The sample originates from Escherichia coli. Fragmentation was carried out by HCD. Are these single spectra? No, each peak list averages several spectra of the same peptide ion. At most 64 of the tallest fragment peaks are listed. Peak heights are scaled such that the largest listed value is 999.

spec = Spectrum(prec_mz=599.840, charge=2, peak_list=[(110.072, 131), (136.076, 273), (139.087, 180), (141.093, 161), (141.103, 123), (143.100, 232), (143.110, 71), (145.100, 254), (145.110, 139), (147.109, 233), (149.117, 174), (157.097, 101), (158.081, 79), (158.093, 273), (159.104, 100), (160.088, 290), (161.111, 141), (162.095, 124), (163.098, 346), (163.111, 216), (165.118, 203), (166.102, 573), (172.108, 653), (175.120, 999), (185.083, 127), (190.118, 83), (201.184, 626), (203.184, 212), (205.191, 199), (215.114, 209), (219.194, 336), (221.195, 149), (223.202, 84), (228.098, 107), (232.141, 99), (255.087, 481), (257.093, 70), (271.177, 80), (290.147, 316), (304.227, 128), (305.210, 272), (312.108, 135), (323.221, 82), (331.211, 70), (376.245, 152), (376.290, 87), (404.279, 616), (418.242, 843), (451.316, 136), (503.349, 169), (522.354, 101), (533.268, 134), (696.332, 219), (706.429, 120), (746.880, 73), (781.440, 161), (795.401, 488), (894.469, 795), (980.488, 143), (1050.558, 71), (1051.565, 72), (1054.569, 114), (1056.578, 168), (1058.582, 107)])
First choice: (+304.21)-VVYDSVGR - 99%
Calculated monoisotopic mass: 1197.6660 Da
Cleavages seen: 7 of 7
Source protein: Quinone oxidoreductase 1 (qorA, P28304)
Location: 212-219
Protein's organism: Escherichia coli
Stretches of unproven order: none
Fragment assignments:
136.076 → imm(Y)
158.093 → y1-NH3
175.120 → y1
215.114 → y2-NH3
232.141 → y2
305.210 → whole tag
331.211 → y3
376.290 → a1
404.279 → b1
418.242 → y4
503.349 → b2
533.268 → y5
696.332 → y6
781.440 → b4
795.401 → y7